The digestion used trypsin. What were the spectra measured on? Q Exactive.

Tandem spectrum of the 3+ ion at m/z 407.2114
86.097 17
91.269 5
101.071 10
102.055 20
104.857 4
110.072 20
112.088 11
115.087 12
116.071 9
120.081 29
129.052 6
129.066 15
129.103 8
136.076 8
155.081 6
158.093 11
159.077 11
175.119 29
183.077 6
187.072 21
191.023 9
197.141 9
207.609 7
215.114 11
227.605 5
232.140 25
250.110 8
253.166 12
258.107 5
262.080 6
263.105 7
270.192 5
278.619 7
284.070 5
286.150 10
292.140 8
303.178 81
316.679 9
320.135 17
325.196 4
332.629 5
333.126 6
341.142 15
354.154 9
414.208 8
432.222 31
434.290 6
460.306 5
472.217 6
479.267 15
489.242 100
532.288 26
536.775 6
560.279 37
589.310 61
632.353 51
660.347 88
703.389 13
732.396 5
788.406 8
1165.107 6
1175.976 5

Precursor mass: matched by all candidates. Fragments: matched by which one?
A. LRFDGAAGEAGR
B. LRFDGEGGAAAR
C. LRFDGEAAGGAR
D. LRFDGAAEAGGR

Answer: A
b and y ions with a match: 11 for A, 4 for B, 5 for C and 8 for D.

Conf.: 99%
Assigned peaks: 86.10 is imm L/I, 101.07 is internal GA-CO, 102.06 is imm E, 112.09 is imm R-NH3, 120.08 is imm F, 129.07 is internal GA, 158.09 is y1-NH3, 159.08 is internal GE-CO, 175.12 is y1, 187.07 is internal GE, 207.61 is y4-H2O^2, 215.11 is y2-NH3, 232.14 is y2, 253.17 is b2-NH3, 258.11 is internal AGE, 263.11 is internal FD, 270.19 is b2, 286.15 is y3-NH3, 303.18 is y3, 414.21 is y4-H2O, 432.22 is y4, 472.22 is y5-NH3, 489.24 is y5, 532.29 is b4, 560.28 is y6, 589.31 is b5, 632.35 is a6, 660.35 is b6, 788.41 is b8